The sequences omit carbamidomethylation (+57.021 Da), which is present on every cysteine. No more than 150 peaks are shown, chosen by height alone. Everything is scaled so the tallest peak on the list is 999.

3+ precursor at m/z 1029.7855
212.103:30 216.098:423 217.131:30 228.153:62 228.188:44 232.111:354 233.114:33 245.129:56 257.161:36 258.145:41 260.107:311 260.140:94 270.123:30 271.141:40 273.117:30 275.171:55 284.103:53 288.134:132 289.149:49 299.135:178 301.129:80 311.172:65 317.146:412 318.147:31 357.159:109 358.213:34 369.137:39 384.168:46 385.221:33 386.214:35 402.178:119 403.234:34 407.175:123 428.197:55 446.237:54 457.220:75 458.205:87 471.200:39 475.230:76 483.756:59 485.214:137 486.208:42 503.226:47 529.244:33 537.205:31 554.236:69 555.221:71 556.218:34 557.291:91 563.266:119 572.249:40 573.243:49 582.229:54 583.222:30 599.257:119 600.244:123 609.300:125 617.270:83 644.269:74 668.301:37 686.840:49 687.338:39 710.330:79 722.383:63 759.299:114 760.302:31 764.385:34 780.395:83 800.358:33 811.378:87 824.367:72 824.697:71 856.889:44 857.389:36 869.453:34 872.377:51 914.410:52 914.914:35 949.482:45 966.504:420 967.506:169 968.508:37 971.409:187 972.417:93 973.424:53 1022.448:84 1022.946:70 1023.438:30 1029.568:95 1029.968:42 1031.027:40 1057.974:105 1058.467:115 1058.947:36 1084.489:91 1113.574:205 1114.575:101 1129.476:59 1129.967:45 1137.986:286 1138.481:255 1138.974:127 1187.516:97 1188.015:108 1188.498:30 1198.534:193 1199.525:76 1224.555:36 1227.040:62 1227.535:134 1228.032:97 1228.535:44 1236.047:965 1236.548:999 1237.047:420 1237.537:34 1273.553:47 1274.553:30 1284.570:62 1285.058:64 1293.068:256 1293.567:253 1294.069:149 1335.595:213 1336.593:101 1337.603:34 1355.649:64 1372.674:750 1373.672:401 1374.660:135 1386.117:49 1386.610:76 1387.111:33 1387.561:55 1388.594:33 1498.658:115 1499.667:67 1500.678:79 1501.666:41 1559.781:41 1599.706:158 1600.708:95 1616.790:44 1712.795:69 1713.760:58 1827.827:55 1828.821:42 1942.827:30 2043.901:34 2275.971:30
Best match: TNTWNPVCATDDITYHNICTFCQQK, probability 99%
Theoretical neutral mass: 3086.3321 Da
Mass error: +0.8 ppm
Bond coverage: 22 of 24
Protein match: Kazal-like domain-containing protein (LOC106781590, A0A3Q2I1A3)
Protein's organism: Equus caballus
Neutral mass: 3086.335 Da
Residues whose order the peaks leave open: T1-N2, Q24-K25
Labelled peaks: int(NP) at 212.103; b2 at 216.098; int(VC-CO) at 232.111; int(VC-CO)+i at 233.114; y2-H2O at 257.161; y2-NH3 at 258.145; int(VC) at 260.107; int(TW-CO) at 260.140; int(TW-H2O) at 270.123; y2 at 275.171; int(TW) at 288.134; a3 at 289.149; b3-H2O at 299.135; int(WN) at 301.129; int(NPV) at 311.172; b3 at 317.146; b3+i at 318.147; int(PVC) at 357.159; int(NTW-H2O) at 384.168; y3-H2O at 385.221; int(NTW) at 402.178; y3 at 403.234; int(PVCA) at 428.197; int(NPVC) at 471.200; a4 at 475.230; b4-H2O at 485.214; y7²⁺ at 486.208; b4 at 503.226; int(PVCAT) at 529.244; y4 at 563.266; b5-H2O at 599.257; b5-NH3 at 600.244; b5 at 617.270; int(PVCATD) at 644.269; y10²⁺ at 668.301; y5 at 710.330; y12²⁺ at 800.358; y6 at 811.378; y13²⁺ at 856.889; y13²⁺+i at 857.389; y14²⁺ at 914.410; y14²⁺+i at 914.914; y7 at 971.409; y7+i at 972.417; y7+2i at 973.424; y16²⁺ at 1022.448; y16²⁺+i at 1022.946; y17²⁺ at 1057.974; y17²⁺+i at 1058.467; y8 at 1084.489; y18-NH3²⁺ at 1129.476; y18²⁺ at 1137.986; y18²⁺+i at 1138.481; y18²⁺+2i at 1138.974; y19²⁺ at 1187.516; y19²⁺+i at 1188.015; y9 at 1198.534; y20-H2O²⁺ at 1227.040; y20-NH3²⁺ at 1227.535; y20-NH3²⁺+i at 1228.032; y20-NH3²⁺+2i at 1228.535; y20²⁺ at 1236.047; y20²⁺+i at 1236.548; y20²⁺+2i at 1237.047; y21²⁺ at 1293.068; y21²⁺+i at 1293.567; y21²⁺+2i at 1294.069; y10 at 1335.595; y10+i at 1336.593; y10+2i at 1337.603; y22²⁺ at 1386.117; y22²⁺+i at 1386.610; y22²⁺+2i at 1387.111; y11 at 1498.658; y11+i at 1499.667; y11+2i at 1500.678; y12 at 1599.706; y12+i at 1600.708; y13 at 1712.795; y14 at 1827.827; y14+i at 1828.821; y15 at 1942.827; y16 at 2043.901

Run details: The sample was sourced from Equus caballus. Paired proteomic comparison of seminal plasma and spermatozoa fractions obtained from the same ejaculates of adult stallions. The aim is to compare abundance-based functional specialization between the two semen compartments. Experimental condition: material: seminal plasma. Digestion enzyme: trypsin. Measured on Q Exactive HF (HCD).